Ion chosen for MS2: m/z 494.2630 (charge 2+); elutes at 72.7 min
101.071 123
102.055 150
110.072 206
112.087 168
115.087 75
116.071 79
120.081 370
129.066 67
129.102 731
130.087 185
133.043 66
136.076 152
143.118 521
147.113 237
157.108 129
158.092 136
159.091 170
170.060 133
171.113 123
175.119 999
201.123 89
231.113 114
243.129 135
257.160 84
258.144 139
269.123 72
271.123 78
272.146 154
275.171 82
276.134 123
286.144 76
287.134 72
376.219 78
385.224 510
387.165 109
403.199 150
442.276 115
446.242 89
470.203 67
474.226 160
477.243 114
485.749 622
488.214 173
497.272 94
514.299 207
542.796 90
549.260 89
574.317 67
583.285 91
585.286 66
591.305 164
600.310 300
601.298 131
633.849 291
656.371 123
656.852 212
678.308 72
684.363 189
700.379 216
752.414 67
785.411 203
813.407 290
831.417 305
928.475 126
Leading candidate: RMWPLER [0.99]
Mods: none; Elemental formula: C44H70N14O10S; Monoisotopic mass: 986.5120 Da; Matched intensity: 38%; Cleavages seen: 6 of 6; Protein's organism: Mus musculus; Measured neutral mass: 986.511 Da; Order not shown by the fragments: none
Matched peaks:
175.12	y1
485.75	precursor-NH3++
831.42	y6
813.41	b6
700.38	y5
514.30	y4
785.41	a6
684.36	b5
159.09	immonium W
112.09	immonium R-NH3
474.23	b3
102.06	immonium E
158.09	y1-NH3
157.11	y1-H2O
656.37	a5
497.27	y4-NH3
271.12	b2-NH3
286.14	b4++
287.13	y2-NH3

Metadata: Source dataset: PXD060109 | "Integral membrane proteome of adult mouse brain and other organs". The sample was obtained from Mus musculus. Sample details: genotype: wild type; material: heart; extract: integral membrane fraction (carbonate-extracted); time: adult. Proteolytic enzyme: trypsin.